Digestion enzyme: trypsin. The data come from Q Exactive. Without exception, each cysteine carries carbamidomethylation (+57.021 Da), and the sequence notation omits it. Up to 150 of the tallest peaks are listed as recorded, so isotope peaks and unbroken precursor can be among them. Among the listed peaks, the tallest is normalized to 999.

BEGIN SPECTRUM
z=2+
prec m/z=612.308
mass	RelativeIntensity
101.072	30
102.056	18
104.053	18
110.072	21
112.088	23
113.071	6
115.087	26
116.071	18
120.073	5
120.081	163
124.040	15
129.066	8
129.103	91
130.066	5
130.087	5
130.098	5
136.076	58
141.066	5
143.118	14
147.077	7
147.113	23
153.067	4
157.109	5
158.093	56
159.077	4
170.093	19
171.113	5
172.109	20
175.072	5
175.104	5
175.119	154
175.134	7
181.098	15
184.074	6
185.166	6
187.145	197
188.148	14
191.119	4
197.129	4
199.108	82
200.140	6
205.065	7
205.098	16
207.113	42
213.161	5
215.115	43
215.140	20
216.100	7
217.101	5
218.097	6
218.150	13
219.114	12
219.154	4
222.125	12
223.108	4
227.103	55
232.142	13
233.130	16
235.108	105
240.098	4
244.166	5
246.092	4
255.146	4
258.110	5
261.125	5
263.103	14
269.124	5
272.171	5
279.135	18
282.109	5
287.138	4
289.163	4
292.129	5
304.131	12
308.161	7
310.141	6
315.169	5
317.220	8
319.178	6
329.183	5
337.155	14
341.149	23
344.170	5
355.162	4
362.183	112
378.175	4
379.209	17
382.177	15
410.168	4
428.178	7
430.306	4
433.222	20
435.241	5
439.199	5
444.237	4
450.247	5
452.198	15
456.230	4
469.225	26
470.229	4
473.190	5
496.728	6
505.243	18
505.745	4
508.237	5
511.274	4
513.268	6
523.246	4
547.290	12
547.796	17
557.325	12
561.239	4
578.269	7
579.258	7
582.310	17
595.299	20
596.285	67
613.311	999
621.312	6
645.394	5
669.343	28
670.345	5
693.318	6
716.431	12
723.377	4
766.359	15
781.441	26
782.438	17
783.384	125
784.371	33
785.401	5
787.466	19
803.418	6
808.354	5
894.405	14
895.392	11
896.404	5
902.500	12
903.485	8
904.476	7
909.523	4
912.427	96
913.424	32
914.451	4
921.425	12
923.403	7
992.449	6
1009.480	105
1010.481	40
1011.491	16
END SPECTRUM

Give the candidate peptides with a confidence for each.
#1 TLPENSLYMR 99%

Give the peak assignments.
187.145: a2, 175.119: y1, 783.384: y6, 1009.480: y8, 912.427: y7, 136.076: imm Y, 158.093: y1-NH3, 1010.481: y8 iso1, 913.424: y7 iso1, 669.343: y5, 469.225: y3, 341.149: internal PEN, 112.088: imm R-NH3, 215.140: b2, 104.053: imm M, 102.056: imm E, 505.243: y8++, 582.310: y4, 1011.491: y8 iso2, 452.198: y3-NH3, 766.359: y6-NH3, 188.148: a2 iso1, 895.392: y7-NH3, 428.178: internal PENS, 496.728: y8-NH3++, 992.449: y8-NH3, 157.109: y1-H2O, 315.169: internal NSL, 670.345: y5 iso1, 470.229: y3 iso1, 197.129: b2-H2O, 505.745: y8++ iso1

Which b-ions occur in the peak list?
b2.

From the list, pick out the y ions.
y1, y3, y4, y5, y6, y7 and y8.